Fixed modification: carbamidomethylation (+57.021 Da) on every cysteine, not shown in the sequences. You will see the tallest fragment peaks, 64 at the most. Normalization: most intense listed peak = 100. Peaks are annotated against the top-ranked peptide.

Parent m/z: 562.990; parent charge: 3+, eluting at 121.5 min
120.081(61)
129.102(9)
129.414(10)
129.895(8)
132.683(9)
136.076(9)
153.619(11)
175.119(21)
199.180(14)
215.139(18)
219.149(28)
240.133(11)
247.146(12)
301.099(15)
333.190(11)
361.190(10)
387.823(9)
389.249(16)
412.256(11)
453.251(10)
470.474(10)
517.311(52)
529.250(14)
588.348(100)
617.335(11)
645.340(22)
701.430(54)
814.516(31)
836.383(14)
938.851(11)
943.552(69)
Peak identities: 120.081 is immonium F; 175.119 is y1; 215.139 is TL internal; 219.149 is a2; 247.146 is b2; 333.190 is a4; 361.190 is b4; 389.249 is y3; 517.311 is y4; 588.348 is y5; 645.340 is b7; 701.430 is y6; 814.516 is y7; 943.552 is y8
Candidate: VFGGVNAVEIIAQTLR [secure, 99%]
Modified residues: none; Elemental formula: C76H127N21O22; Monoisotopic mass: 1685.9465 Da; Bonds covered: 10 of 15; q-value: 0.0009; Stretches of unproven order: V1-F2, V5-A7, T14-L15

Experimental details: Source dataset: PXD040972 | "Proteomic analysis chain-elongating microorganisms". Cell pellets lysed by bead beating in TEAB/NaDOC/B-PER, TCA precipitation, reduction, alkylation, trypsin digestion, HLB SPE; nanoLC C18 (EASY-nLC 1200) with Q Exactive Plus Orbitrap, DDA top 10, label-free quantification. Conditions of this sample: organism: Clostridium kluyveri-dominated enrichment culture; material: cell pellet; medium: mineral medium. Peptides were generated by digestion with trypsin. The fragments were produced by HCD.